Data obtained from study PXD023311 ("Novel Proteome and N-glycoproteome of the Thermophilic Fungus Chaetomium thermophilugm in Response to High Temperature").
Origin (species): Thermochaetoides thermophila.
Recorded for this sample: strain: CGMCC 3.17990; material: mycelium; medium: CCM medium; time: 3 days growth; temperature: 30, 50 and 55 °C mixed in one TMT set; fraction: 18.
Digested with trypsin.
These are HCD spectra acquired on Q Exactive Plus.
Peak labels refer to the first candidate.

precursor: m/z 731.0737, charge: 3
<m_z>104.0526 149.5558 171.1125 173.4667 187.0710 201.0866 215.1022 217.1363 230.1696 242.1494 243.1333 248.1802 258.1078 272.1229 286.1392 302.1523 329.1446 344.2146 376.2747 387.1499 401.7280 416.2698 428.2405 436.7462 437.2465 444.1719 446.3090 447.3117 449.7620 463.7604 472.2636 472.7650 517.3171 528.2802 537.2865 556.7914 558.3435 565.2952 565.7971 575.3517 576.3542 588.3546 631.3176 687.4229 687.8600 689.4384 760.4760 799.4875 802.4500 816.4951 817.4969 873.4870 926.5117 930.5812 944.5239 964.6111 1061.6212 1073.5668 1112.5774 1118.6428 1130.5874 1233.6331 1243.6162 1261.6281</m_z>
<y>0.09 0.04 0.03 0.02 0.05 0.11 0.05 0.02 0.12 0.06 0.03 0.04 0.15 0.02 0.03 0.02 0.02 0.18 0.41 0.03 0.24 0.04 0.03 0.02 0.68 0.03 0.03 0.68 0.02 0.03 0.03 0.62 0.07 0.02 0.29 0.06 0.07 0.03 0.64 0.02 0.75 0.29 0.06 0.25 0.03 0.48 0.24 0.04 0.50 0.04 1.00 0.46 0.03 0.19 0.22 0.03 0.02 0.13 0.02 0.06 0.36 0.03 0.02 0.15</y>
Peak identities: 376.2747 y1; 447.3117 y2; 576.3542 y3; 689.4384 y4; 760.4760 y5; 817.4969 y6; 930.5812 y7; 1061.6212 y8; 1118.6428 y9; 416.2698 b2; 517.3171 b3; 588.3546 b4; 687.4229 b5; 802.4500 b6; 873.4870 b7; 944.5239 b8; 1073.5668 b9; 1130.5874 b10; 1261.6281 b11; 558.3435 y3-H2O; 799.4875 y6-H2O; 926.5117 b8-H2O; 1112.5774 b10-H2O; 1243.6162 b11-H2O; 1233.6331 a11; 171.1125 int AV; 187.0710 int DA; 201.0866 int AE; 215.1022 int VD; 242.1494 int IGA; 243.1333 int LE; 258.1078 int DAA; 272.1229 int AAE; 286.1392 int AVD; 302.1523 int GMI; 329.1446 int AAEG; 387.1499 int DAAE; 104.0526 Imm-M; 230.1696 tag ion
Top candidate: [TMT6plex]-SVTAVDAAEGMIGALEAK[TMT6plex] [99%]
Modifications: a TMT 6/10/11-plex tag on the N-terminus and a TMT 6/10/11-plex tag on K18
Error: +1.0 ppm
Share of listed intensity explained: 69%
Bonds covered: 16 of 17
Taxon: Chaetomium thermophilum
Stretches of unproven order: S1-V2